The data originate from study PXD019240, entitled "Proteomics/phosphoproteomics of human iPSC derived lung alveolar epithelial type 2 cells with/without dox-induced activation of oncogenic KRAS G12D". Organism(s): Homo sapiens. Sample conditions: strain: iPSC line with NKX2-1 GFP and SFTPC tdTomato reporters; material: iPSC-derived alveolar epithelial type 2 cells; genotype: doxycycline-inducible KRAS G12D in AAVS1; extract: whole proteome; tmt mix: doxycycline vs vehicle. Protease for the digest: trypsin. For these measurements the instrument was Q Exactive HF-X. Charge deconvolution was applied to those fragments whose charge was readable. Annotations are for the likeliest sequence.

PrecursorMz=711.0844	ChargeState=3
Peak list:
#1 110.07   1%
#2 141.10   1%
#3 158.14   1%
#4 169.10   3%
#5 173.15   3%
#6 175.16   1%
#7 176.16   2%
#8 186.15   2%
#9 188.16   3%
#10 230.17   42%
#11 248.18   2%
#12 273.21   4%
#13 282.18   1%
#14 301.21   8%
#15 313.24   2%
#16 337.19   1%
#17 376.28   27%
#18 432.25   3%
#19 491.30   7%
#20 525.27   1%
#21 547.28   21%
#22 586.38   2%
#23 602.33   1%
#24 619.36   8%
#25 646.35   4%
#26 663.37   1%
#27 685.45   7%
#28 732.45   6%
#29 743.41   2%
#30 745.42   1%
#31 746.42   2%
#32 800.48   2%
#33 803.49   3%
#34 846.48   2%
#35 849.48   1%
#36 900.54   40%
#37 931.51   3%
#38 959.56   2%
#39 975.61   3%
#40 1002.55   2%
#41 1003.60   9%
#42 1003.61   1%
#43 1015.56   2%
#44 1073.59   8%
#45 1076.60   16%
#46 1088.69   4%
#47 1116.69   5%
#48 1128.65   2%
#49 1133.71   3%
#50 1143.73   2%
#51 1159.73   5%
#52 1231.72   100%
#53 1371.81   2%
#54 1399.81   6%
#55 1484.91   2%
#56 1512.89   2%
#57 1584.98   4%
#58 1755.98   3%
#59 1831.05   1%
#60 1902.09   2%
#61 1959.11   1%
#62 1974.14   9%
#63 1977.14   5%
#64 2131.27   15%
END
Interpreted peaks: y1 +K[TMT6plex] = 376.28, y2 +D = 491.30, y3 +Q = 619.36, y4 +L = 732.45, y5 +A = 803.49, y6 +P = 900.54, y7 +D = 1015.56, y8 +L = 1128.65, y10 +VK[TMT6plex] = 1584.98, y12 +MD = 1831.05, b1 +[TMT6plex]-A = 301.21, b2 +M = 432.25, b3 +D = 547.28, b4 +V = 646.35, b5 +K[TMT6plex] = 1003.60, b6 +L = 1116.69, b7 +D = 1231.72, b9 +PA = 1399.81, b10 +L = 1512.89, b12 +QD = 1755.98, y3-NH3 = 602.33, a1 = 273.21, a5 = 975.61, a6 = 1088.69, a9 = 1371.81, internal PA-CO = 141.10, internal PA = 169.10, internal PAL = 282.18, internal PALQD = 525.27, internal K[TMT6plex]LD = 586.38, internal DVK[TMT6plex]L = 685.45, cleaved tag = 230.17
Candidate: [TMT6plex]-AMDVK[TMT6plex]LDPALQDK[TMT6plex]
Match probability: 99%
Modifications: a TMT 6/10/11-plex tag on the N-terminus, a TMT 6/10/11-plex tag on K5 and a TMT 6/10/11-plex tag on K13
Intensity explained: 76%
Bond coverage: 12 of 12
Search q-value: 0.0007
Protein: Golgi apparatus protein 1 (GLG1, Q92896)
Protein's organism: Homo sapiens
Precursor neutral mass: 2130.231 Da
Residues the ladder does not order: none